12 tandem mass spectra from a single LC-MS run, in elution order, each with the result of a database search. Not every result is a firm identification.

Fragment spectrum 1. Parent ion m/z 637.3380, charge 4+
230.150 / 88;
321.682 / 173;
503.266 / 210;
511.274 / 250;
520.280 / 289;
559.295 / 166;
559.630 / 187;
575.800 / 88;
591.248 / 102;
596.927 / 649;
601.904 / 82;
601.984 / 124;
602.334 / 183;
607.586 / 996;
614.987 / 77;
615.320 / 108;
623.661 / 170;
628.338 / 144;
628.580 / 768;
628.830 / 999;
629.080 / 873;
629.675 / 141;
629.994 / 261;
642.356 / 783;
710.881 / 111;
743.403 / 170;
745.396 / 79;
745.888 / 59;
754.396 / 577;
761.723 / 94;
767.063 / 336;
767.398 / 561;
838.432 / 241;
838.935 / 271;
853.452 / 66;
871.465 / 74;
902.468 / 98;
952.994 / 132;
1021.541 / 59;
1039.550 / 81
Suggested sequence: TKPQAPGTAKPSQQSPAQTPAQQAK
Match confidence: fairly confident
Modified residues: none | Elemental formula: C108H180N34O37 | Organism: Mus musculus | Residues the ladder does not order: T1-K2, P3-Q14, P16-A17, P20-K25
Peak labels:
642.356 → y6
321.682 → y6++
743.403 → y7
871.465 → y8
1039.550 → y10
520.280 → y10++
230.150 → b2
710.881 → b14++
754.396 → b15++
503.266 → b15+++
838.432 → b17++
559.295 → b17+++
902.468 → b18++
601.984 → b18+++
952.994 → b19++
853.452 → y8-H2O
1021.541 → y10-H2O
511.274 → y10-H2O++
838.935 → y16-H2O++
745.396 → b15-H2O++
745.888 → b15-NH3++
559.630 → b17+++ 13C

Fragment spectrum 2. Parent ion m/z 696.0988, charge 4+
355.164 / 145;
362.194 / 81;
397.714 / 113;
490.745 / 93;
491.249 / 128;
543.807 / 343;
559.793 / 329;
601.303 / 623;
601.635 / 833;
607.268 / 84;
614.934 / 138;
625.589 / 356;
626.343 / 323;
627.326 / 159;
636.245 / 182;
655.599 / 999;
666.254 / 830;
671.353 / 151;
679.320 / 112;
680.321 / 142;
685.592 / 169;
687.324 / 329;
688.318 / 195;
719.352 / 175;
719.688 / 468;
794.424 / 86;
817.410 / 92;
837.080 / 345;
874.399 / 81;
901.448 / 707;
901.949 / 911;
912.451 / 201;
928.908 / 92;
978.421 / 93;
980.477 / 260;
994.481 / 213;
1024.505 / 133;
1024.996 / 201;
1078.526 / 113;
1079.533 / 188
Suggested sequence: none found

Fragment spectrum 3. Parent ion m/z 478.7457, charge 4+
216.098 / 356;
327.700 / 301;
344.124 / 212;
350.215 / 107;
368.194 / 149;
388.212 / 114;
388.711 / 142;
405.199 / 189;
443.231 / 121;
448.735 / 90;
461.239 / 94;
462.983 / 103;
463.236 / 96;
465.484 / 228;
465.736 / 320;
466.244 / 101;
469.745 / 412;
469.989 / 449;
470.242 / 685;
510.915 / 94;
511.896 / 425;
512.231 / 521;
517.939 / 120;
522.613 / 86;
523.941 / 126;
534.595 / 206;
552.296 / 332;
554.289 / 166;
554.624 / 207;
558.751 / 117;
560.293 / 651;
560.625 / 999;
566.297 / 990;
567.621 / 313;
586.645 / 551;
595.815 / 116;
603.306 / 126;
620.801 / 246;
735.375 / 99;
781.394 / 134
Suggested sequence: SQQQLHSPALSPAHS[Formyl]PAK
Match confidence: doubtful
Peak labels:
735.375 → y7
368.194 → y7++
552.296 → y11++
595.815 → y12++
443.231 → y13+++
566.297 → y16+++
216.098 → b2
405.199 → b7++
466.244 → int(QLHS)

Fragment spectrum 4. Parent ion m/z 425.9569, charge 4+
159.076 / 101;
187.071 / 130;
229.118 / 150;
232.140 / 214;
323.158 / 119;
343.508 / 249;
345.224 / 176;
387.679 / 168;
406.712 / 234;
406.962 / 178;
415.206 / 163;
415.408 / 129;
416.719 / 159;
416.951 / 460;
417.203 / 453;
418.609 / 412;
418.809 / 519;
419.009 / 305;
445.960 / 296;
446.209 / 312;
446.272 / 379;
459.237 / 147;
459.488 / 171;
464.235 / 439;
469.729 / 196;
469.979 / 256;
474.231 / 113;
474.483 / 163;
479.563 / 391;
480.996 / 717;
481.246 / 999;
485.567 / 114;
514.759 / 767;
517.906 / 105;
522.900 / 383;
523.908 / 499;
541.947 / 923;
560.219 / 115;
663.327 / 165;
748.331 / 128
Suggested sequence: IDESS[Formyl]LTGESDHVRK
Match confidence: doubtful
Other possibilities: IDES[Formyl]SLTGESDHVRK (doubtful)
Peak labels for the first candidate:
464.235 → y8++
514.759 → y9++
343.508 → y9+++
229.118 → b2
560.219 → b5
663.327 → y12-H2O++

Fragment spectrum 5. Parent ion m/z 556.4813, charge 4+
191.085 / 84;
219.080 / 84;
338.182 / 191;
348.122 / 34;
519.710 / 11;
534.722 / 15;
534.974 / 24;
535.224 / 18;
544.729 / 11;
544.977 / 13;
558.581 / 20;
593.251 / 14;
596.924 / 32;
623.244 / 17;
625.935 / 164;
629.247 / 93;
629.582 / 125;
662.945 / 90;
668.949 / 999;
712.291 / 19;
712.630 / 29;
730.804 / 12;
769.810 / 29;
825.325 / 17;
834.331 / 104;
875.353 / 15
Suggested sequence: SMESN[Deamidated]GRPSTHYYGDSDYR
Match confidence: fairly confident
Modified residues: deamidation on N5 | Elemental formula: C92H131N27O36S | Organism: Mus musculus | Residues the ladder does not order: G6-R7, P8-H11, G14-D17, Y18-R19
Peak labels:
338.182 → y2
712.291 → y6
875.353 → y7
519.710 → y8++
730.804 → y12++
558.581 → y14+++
596.924 → y15+++
625.935 → y16+++
668.949 → y17+++
712.630 → y18+++
534.722 → y18++++
219.080 → b2
348.122 → b3
593.251 → b11++
629.247 → b17+++
191.085 → a2
534.974 → y18++++ 13C
535.224 → y18++++ 13C2
629.582 → b17+++ 13C

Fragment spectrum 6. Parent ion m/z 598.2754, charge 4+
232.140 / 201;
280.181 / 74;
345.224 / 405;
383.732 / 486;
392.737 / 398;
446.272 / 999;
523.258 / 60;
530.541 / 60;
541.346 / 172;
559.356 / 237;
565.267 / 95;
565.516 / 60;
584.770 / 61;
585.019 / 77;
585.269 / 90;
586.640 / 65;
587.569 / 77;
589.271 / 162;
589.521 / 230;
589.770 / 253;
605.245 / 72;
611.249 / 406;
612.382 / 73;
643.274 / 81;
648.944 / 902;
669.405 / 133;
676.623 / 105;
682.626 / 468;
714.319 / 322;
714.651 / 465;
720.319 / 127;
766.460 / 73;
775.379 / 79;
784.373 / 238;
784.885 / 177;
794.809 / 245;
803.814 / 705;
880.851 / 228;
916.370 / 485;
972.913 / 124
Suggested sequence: unassigned

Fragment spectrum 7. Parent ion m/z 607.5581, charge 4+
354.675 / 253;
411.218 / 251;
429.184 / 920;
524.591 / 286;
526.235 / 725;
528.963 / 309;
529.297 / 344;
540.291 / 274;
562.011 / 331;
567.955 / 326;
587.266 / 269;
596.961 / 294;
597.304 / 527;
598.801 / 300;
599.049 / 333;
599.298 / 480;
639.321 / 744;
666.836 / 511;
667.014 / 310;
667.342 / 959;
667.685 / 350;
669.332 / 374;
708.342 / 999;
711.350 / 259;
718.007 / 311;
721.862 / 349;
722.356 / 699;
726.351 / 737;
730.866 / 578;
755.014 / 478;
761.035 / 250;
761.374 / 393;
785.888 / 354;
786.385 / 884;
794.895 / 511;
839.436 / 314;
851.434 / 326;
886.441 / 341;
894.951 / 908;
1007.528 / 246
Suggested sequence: [Carbamyl]-GRGDPLSLQQSHTPLQEHQQK
Match confidence: tentative
Peak labels:
540.291 → y4
669.332 → y5
1007.528 → y8
666.836 → y11++
730.866 → y12++
794.895 → y13++
851.434 → y14++
567.955 → y14+++
894.951 → y15++
667.014 → y17+++
429.184 → b4
526.235 → b5
639.321 → b6
726.351 → b7
839.436 → b8
761.035 → b20+++
721.862 → y12-H2O++
722.356 → y12-NH3++
785.888 → y13-H2O++
786.385 → y13-NH3++
886.441 → y15-NH3++
708.342 → b7-H2O
354.675 → b7-H2O++
411.218 → b8-H2O++
761.374 → b20+++ 13C

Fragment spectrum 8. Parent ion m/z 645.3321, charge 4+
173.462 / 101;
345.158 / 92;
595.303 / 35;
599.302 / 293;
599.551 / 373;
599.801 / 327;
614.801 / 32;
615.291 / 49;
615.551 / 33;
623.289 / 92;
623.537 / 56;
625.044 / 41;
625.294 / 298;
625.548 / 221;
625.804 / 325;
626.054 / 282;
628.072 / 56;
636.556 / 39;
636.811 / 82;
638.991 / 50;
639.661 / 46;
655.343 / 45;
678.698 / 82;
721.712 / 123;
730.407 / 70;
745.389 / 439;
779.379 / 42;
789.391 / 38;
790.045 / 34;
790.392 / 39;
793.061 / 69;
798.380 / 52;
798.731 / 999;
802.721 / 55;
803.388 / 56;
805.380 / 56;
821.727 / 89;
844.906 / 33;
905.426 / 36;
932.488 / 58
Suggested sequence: no reliable match

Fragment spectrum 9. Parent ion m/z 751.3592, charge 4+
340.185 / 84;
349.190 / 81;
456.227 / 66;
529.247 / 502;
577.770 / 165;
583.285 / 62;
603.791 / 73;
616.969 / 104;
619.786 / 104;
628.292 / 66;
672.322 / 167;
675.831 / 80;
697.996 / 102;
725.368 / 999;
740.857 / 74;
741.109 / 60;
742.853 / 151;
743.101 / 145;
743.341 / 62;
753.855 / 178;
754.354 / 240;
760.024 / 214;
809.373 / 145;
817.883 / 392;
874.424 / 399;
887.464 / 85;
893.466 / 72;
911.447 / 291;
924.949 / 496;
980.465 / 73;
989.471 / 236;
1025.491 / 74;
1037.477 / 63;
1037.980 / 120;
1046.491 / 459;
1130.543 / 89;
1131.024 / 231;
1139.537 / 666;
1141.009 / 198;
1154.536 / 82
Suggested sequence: [Carbamyl]-NTRNPVWNETLQYHGITEEDMQRK
Match confidence: doubtful
Peak labels:
603.791 → y10++
672.322 → y11++
753.855 → y12++
817.883 → y13++
874.424 → y14++
583.285 → y14+++
924.949 → y15++
616.969 → y15+++
989.471 → y16++
1046.491 → y17++
697.996 → y17+++
1139.537 → y18++
760.024 → y18+++
529.247 → b4
725.368 → b6
911.447 → b7
456.227 → b7++
1025.491 → b8
1154.536 → b9
577.770 → b9++
628.292 → b10++
809.373 → y13-NH3++
980.465 → y16-H2O++
1037.477 → y17-H2O++
1037.980 → y17-NH3++
1131.024 → y18-NH3++
619.786 → b10-NH3++
675.831 → b11-H2O++
754.354 → y12++ 13C

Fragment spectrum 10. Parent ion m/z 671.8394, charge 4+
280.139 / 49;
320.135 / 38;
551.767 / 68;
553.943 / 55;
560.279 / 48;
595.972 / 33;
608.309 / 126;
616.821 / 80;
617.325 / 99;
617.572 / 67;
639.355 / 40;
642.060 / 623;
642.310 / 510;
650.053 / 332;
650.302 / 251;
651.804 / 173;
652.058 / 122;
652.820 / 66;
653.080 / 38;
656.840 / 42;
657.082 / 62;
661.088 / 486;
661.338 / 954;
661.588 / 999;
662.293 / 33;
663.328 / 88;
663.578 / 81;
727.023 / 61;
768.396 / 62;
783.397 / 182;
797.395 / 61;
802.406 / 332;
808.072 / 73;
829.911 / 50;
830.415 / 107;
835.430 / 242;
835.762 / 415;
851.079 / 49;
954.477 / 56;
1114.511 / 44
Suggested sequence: [Carbamyl]-HVGPTRVEAELLPQC[Carbamidomethyl]WEQINHK
Match confidence: doubtful
Peak labels:
639.355 → y5
768.396 → y6
954.477 → y7
1114.511 → y8
783.397 → y12++
802.406 → y20+++
835.430 → y21+++
280.139 → b2
560.279 → b10++
616.821 → b11++
551.767 → b10-NH3++
608.309 → b11-NH3++
617.325 → b11++ 13C
835.762 → y21+++ 13C

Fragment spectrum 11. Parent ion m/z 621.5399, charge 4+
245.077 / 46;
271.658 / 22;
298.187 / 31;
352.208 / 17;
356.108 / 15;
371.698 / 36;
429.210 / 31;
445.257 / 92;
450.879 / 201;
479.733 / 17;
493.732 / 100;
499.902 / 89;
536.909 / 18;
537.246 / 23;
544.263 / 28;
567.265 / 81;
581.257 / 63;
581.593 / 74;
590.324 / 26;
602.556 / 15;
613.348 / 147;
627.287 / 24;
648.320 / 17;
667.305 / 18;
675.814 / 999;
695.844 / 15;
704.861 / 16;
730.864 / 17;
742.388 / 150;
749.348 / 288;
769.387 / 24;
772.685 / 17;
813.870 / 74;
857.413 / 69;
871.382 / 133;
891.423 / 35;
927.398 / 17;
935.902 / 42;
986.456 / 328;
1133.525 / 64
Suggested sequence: [Formyl]-LRFPAEDEFPDLSSHNNHMAK
Match confidence: doubtful
Peak labels:
627.287 → y11++
675.814 → y12++
450.879 → y12+++
749.348 → y13++
499.902 → y13+++
813.870 → y14++
871.382 → y15++
581.257 → y15+++
935.902 → y16++
298.187 → b2
445.257 → b3
271.658 → b4++
613.348 → b5
742.388 → b6
371.698 → b6++
857.413 → b7
429.210 → b7++
986.456 → b8
493.732 → b8++
1133.525 → b9
567.265 → b9++
667.305 → y12-NH3++
927.398 → y16-NH3++
245.077 → int(ED)
581.593 → y15+++ 13C

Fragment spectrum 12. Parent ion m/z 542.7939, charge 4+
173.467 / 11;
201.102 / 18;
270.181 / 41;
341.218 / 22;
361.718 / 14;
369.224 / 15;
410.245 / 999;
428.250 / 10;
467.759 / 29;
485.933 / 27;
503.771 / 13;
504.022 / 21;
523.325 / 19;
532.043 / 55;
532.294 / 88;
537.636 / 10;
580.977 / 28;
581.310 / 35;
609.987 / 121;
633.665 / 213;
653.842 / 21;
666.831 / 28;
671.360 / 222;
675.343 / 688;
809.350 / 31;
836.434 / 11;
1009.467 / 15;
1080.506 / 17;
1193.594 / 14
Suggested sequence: [Carbamyl]-ILASLGDRLHDDPPQKPPR
Match confidence: fairly confident
Modified residues: carbamylation on the N-terminus | Elemental formula: C94H154N30O29 | Organism: Mus musculus | Residues the ladder does not order: L5-D7, R8-D11, P14-K16, P17-R19
Peak labels:
369.224 → y3
361.718 → y6++
410.245 → y7++
467.759 → y8++
485.933 → y12+++
580.977 → y15+++
609.987 → y16+++
633.665 → y17+++
671.360 → y18+++
503.771 → y18++++
270.181 → b2
341.218 → b3
428.250 → b4
675.343 → b12++
523.325 → b5-H2O
666.831 → b12-NH3++
504.022 → y18++++ 13C
581.310 → y15+++ 13C

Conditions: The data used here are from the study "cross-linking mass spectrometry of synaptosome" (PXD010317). Organism: Mus musculus. Digestion protease: trypsin. Mass spectrometer LTQ Orbitrap Elite, fragmentation CID.